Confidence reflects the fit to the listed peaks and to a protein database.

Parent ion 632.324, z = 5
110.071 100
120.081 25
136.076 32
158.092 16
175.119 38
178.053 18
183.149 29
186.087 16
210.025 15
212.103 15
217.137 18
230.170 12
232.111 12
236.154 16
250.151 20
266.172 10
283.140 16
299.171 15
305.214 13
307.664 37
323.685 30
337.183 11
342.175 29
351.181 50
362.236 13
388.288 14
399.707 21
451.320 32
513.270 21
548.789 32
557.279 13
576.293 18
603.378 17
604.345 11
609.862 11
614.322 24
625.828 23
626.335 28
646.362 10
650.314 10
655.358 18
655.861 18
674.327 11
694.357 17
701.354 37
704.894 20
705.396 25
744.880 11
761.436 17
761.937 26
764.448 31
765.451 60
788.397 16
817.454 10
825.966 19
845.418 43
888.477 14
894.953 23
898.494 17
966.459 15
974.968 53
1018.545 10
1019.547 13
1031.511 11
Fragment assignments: 110.071 immonium H, 974.968 y17++, 351.181 b4++, 845.418 y15++, 175.119 y1, 307.664 b3++, 701.354 b4, 548.789 b8++, 323.685 y5++, 342.175 b4-H2O++, 626.335 y11++ iso1, 120.081 immonium F, 614.322 b3, 894.953 y16++, 625.828 y11++, 399.707 b5++, 513.270 b7++, 250.151 b2++, 576.293 y10++, 694.357 y12++, 158.092 y1-NH3, 186.087 NA internal, 788.397 y14++, 966.459 y17-NH3++, 299.171 INA internal, 362.236 b1, 305.214 tag ion, 1031.511 y18++, 744.880 y13++, 650.314 y17+++, 266.172 y4++, 646.362 y5
Interpretation: (tmtpro)-GHDSPINAIC(cam)VNSTHVFTAADDRTVR (0.99)
Formula: C127[13C]7H214N40[15N]2O44S | Calculated mass: 3156.5695 Da | Bonds covered: 18 of 25 | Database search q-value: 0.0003 | Protein: Kinesin-like protein KIF21A (Kif21a, Q9QXL2) | Protein positions: 1622-1647 | Neutral mass: 3156.584 Da

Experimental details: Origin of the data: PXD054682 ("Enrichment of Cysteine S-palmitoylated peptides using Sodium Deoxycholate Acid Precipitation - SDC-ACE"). Species in the dataset: Acyrthosiphon pisum and Mus musculus. Sample conditions: material: tissue membrane protein fraction (pooled TMT mix of six tissues); tmt channels: kidney, heart, brain, liver, brown adipose tissue, white adipose tissue (2 replicates each), tissue mixture; extract: SDC-ACE enriched de-palmitoylated peptides; method: TMTpro labelling, high pH RP fractionation, Orbitrap Exploris 480, HCD; fraction: high pH fraction 05. Protease used: trypsin. Ions fragmented via HCD.